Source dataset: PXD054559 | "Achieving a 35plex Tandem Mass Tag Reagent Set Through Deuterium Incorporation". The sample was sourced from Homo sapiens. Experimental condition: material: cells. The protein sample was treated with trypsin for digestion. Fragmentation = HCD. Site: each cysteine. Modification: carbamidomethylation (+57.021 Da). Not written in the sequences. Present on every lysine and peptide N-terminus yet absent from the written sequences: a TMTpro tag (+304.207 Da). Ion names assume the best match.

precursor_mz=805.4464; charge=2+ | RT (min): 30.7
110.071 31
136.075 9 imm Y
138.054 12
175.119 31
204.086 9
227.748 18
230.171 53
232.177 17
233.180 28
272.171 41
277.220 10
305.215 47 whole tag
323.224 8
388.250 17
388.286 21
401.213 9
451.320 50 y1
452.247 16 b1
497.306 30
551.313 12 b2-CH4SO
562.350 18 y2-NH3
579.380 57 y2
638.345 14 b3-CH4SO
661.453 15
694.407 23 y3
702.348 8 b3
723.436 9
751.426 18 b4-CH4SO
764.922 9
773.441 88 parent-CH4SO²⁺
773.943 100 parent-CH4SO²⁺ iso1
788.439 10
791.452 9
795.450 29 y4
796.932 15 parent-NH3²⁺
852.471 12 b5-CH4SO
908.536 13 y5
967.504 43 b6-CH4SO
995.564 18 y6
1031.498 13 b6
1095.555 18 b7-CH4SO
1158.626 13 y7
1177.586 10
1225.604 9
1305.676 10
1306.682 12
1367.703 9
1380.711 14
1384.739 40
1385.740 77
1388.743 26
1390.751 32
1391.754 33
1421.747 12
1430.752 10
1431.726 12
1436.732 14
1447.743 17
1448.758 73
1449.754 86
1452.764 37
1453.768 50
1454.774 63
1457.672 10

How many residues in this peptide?
8 amino acid residues.

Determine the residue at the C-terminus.
Lysine, K.

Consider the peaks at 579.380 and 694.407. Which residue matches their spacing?
The gap is 115.027, which matches aspartate (D), residue mass 115.027.

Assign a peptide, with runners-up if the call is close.
M[Oxidation]YSLTDQK [fairly high, 90%]

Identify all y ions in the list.
y1, y2, y3, y4, y5, y6 and y7.

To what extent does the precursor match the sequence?
Error +6.5 ppm vs. calculated m/z 805.4412.

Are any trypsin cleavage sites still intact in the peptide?
The peptide contains none.